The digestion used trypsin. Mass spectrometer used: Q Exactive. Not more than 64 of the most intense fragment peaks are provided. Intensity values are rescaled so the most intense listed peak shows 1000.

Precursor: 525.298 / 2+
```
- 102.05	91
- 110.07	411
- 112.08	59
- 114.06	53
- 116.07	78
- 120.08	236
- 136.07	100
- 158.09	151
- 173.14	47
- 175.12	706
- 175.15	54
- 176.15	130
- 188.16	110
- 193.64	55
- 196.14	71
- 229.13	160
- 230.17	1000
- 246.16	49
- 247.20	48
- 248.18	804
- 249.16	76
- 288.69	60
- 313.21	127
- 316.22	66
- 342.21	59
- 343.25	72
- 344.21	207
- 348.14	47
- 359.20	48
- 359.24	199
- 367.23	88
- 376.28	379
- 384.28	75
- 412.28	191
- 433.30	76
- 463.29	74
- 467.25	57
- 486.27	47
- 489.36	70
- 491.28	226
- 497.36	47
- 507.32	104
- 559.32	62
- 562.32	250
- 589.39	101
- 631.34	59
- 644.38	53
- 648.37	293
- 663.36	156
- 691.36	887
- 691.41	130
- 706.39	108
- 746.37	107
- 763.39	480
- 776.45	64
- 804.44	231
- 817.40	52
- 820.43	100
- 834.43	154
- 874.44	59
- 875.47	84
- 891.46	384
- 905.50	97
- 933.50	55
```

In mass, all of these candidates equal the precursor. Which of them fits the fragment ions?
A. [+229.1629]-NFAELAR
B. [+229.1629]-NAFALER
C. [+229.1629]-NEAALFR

The peptide is [+229.1629]-NFAELAR (A). Number of matched b and y ions: 11 for A, 5 for B and 4 for C.

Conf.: 0.99
Annotated peaks: 120.08 [Imm-F], 158.09 [y_1-NH3], 175.12 [y_1], 229.13 [y_2-NH3], 230.17 [intact tag], 246.16 [y_2], 316.22 [a_1], 342.21 [y_3-NH3], 344.21 [b_1], 359.24 [y_3], 463.29 [a_2], 491.28 [b_2], 559.32 [y_5], 562.32 [b_3], 663.36 [a_4], 691.36 [b_4], 706.39 [y_6], 776.45 [a_5], 804.44 [b_5], 875.47 [b_6]